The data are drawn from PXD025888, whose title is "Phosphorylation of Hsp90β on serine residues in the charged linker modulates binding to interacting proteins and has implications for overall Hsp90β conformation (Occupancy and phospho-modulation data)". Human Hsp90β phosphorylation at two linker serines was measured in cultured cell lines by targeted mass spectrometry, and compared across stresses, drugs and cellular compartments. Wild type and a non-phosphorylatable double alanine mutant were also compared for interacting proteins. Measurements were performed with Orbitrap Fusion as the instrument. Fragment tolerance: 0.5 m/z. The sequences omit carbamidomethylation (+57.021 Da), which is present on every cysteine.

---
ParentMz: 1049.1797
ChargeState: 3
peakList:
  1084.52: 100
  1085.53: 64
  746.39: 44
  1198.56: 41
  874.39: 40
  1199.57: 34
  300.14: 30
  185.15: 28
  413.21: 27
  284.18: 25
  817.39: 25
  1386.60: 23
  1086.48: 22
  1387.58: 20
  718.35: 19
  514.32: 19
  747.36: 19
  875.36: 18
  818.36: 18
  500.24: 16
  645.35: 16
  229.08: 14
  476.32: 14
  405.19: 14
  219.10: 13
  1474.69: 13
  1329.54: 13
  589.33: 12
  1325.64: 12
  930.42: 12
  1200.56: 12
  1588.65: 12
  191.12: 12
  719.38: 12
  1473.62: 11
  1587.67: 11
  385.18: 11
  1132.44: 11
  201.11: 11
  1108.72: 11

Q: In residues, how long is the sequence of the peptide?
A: 29 residues.

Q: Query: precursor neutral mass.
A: It is 3144.517 Da, since (m/z − 1.00728) × 3 gives that value.

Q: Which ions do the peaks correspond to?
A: 185.15 = y1; 191.12 = a2; 201.11 = b2-H2O; 219.10 = b2; 284.18 = y2; 405.19 = b4; 413.21 = y3; 476.32 = b5; 514.32 = y4; 589.33 = b6; 645.35 = y5; 718.35 = b7; 719.38 = b7+i; 746.39 = y6; 747.36 = y6+i; 817.39 = b8; 874.39 = y7; 875.36 = y7+i; 930.42 = b9; 1084.52 = y9; 1085.53 = y9+i; 1108.72 = y20^2; 1198.56 = y10; 1199.57 = y10+i; 1325.64 = b13-NH3; 1329.54 = y11; 1386.60 = y12; 1387.58 = y12+i; 1473.62 = y13; 1474.69 = y13+i; 1587.67 = y14; 1588.65 = y14+i

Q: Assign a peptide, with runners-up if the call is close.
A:
- AFADALEVIPMALSENSGMNPIQTMTEVR[Label:13C(6)15N(4)] [0.99]

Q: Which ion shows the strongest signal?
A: The peak at m/z 1084.52 is the ion y9, which here means the last 9 residues (PIQTMTEVR), charge 1+.

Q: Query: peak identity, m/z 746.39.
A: m/z 746.39: y6, the last 6 residues (TMTEVR), charge 1+.